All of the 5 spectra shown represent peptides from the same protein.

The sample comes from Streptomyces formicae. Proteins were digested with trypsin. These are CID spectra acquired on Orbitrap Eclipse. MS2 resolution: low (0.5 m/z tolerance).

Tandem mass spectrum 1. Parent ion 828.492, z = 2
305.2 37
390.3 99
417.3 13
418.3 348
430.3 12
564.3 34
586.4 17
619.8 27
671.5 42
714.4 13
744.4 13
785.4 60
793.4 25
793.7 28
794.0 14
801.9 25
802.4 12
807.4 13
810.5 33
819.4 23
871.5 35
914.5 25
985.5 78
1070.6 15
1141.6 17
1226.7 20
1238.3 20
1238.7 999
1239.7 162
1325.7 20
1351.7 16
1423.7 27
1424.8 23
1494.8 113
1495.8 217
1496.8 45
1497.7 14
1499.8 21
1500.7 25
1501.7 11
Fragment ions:
430.3: y4
586.4: y6
785.4: y8
914.5: y9
985.5: y10
1238.7: y13
619.8: y13^2+
418.3: b1
671.5: b4
871.5: b6
1070.6: b8
1226.7: b10
1325.7: b11
390.3: a1
819.4: p-H2O^2+
1239.7: y13 isotope
Match: (+304.21)-LPGVAEAQGVVVGR (99%)

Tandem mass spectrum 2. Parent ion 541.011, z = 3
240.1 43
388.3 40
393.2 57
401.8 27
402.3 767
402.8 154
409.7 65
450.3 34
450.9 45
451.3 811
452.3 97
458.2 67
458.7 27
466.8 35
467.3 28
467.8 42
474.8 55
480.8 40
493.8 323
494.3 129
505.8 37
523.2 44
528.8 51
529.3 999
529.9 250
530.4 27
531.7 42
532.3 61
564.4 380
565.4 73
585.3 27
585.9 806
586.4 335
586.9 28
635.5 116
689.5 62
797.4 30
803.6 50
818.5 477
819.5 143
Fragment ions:
451.3: y1
564.4: y2
635.5: y3
803.6: y5
402.3: y5^2+
466.8: y6^2+
818.5: b5
409.7: b5^2+
493.8: b7^2+
529.3: b8^2+
585.9: b9^2+
452.3: y1 isotope
565.4: y2 isotope
819.5: b5 isotope
Match: (+304.21)-ISAIEPAALK(+304.21) (99%)

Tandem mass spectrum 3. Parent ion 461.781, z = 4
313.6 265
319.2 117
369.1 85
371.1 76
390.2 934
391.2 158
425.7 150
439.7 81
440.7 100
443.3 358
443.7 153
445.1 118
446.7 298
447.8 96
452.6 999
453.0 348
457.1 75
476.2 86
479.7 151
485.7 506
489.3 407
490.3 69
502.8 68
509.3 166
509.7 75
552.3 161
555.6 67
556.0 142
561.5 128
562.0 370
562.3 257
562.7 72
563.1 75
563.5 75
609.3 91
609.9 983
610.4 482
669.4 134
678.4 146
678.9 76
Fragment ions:
319.2: y3
390.2: y4
489.3: y5
313.6: y6^2+
371.1: y7^2+
502.8: b4^2+
609.9: b6^2+
678.4: b7^2+
485.7: b8^3+
391.2: y4 isotope
490.3: y5 isotope
Match: (+304.21)-K(+304.21)LPGVDHVAGSR (99%)

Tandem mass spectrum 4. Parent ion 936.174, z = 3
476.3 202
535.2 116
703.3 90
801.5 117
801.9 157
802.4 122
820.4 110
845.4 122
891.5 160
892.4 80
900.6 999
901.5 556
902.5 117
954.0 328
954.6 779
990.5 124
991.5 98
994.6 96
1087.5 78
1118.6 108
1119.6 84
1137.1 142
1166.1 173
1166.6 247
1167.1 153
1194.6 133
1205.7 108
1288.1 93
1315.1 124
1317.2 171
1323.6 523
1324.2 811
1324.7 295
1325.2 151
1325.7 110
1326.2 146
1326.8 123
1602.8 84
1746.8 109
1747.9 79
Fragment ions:
476.3: y4
900.6: y8
801.9: y12^2+
845.4: y13^2+
1087.5: y18^2+
1137.1: y19^2+
1194.6: y20^2+
535.2: b2
820.4: b5
891.5: b6
990.5: b7
1118.6: b8
1205.7: b9
954.0: b13^2+
1166.6: b17^2+
1317.2: b20^2+
703.3: b4-H2O
802.4: b5-H2O
892.4: b6 isotope
901.5: y8 isotope
991.5: b7 isotope
1119.6: b8 isotope
Match: (+304.21)-DDVSVAVQSPGK(+304.21)DPVLDTAER (99%)

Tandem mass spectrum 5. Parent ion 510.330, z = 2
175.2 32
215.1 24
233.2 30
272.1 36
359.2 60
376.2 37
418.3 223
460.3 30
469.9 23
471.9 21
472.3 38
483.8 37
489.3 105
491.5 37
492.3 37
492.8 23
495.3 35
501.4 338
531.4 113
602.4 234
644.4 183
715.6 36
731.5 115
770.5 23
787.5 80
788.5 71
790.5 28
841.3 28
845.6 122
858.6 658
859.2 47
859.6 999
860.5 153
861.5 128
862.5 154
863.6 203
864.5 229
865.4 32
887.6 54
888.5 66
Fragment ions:
175.2: y1
376.2: y4
489.3: y5
602.4: y6
418.3: b1
531.4: b2
644.4: b3
731.5: b4
788.5: b5
845.6: b6
215.1: y2-NH3
272.1: y3-NH3
359.2: y4-NH3
472.3: y5-NH3
770.5: b5-H2O
501.4: p-H2O^2+
Match: (+304.21)-ILLSGGR (99%)

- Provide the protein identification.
  Putative ABC transporter integral membrane protein (KY5_0645, A0A291Q2B4).

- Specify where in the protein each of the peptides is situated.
  DDVSVAVQSPGKDPVLDTAER (51-71), LPGVAEAQGVVVGR (77-90), ILLSGGR (154-160), KLPGVDHVAGSR (546-557), ISAIEPAALK (574-583).

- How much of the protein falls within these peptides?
  Coverage: 64 of 837 residues, 8%.